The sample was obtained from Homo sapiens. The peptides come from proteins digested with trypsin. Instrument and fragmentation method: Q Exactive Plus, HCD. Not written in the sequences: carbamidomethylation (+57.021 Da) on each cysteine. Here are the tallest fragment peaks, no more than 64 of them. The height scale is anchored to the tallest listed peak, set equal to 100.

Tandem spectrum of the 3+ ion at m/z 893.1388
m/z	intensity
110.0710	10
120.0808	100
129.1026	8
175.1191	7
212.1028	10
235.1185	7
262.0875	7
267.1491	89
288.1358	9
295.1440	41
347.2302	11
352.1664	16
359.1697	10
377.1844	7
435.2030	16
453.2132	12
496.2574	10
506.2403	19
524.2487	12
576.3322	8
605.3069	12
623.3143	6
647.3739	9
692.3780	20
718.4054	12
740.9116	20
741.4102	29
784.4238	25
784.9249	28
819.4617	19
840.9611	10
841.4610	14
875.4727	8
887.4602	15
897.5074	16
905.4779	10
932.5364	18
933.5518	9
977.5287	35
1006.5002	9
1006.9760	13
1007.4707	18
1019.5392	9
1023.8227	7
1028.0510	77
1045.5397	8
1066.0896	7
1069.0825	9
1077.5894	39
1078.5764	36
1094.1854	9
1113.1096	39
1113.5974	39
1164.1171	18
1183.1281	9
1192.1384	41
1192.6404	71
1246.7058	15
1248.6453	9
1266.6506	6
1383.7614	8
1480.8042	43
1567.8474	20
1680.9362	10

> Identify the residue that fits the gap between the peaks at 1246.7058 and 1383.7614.
A gap of 137.0556 fits histidine (H), residue mass 137.0589.

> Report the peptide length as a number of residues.
It has 25 residues.

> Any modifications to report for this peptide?
No, none.

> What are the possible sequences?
{"FFGTAVTCLLSPHSQVLTAATQSLK": "99%"}

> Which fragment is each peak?
110.0710 [imm H], 120.0808 [imm F], 129.1026 [y1-H2O], 235.1185 [PH internal], 262.0875 [TC internal], 267.1491 [a2], 295.1440 [b2], 347.2302 [y3], 352.1664 [b3], 377.1844 [FGTA internal], 435.2030 [b4-H2O], 453.2132 [b4], 496.2574 [a5], 506.2403 [b5-H2O], 524.2487 [b5], 576.3322 [y5], 605.3069 [b6-H2O], 623.3143 [b6], 647.3739 [y6], 692.3780 [y13++], 718.4054 [y7], 740.9116 [y14++], 741.4102 [y14++ 13C], 784.4238 [y15++], 784.9249 [y15++ 13C], 819.4617 [y8], 840.9611 [y16++], 841.4610 [y16++ 13C], 887.4602 [parent-NH3+++], 897.5074 [y17++], 932.5364 [y9], 977.5287 [y18++], 1019.5392 [y19-NH3++], 1028.0510 [y19++], 1069.0825 [y20-NH3++], 1077.5894 [y20++], 1113.1096 [y21++], 1183.1281 [y23-H2O++], 1192.1384 [y23++], 1192.6404 [y23++ 13C], 1246.7058 [y12], 1383.7614 [y13], 1480.8042 [y14], 1567.8474 [y15], 1680.9362 [y16]

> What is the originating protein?
RRP12-like protein (RRP12, Q5JTH9), residues 416 to 440.

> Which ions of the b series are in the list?
b2, b3, b4, b5 and b6.

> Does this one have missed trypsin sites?
No site was missed.

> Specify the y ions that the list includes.
y3, y5, y6, y7, y8, y9, y12, y13, y14, y15, y16, y17, y18, y19, y20, y21 and y23.